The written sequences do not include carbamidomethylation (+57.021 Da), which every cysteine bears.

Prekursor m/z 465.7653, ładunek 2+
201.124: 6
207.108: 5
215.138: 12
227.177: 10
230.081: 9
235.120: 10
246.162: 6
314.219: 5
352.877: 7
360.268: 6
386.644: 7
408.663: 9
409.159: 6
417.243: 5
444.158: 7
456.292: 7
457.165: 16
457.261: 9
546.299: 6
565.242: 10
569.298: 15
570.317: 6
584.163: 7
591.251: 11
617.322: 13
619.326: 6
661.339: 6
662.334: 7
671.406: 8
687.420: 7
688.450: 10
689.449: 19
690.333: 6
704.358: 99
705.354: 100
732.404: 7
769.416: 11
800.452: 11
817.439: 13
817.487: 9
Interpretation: LISAEIER
Conf.: 0.85
Runners-up: LLSAEIER, probability 0.10
The I/L forms fit the peaks equally well.
Monoisotopic mass: 929.5182 Da; Explained intensity: 29%; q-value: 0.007; Order not fixed by the main ion series: I6-R8
Matched peaks for the first candidate:
mz,ion
227.177,b2
417.243,y3
457.261,precursor-17^2
546.299,y4
617.322,y5
704.358,y6
817.439,y7

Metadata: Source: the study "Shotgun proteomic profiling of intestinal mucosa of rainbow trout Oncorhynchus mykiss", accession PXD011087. Source organism: Oncorhynchus mykiss. The sample: material: posterior intestinal mucosa; treatment: Yersinia ruckeri biotype 2 (A7959-11) bath exposure; time: 3 days post exposure; extract: FASP tryptic digest. The peptides result from digestion with trypsin. Which instrument? TripleTOF 5600.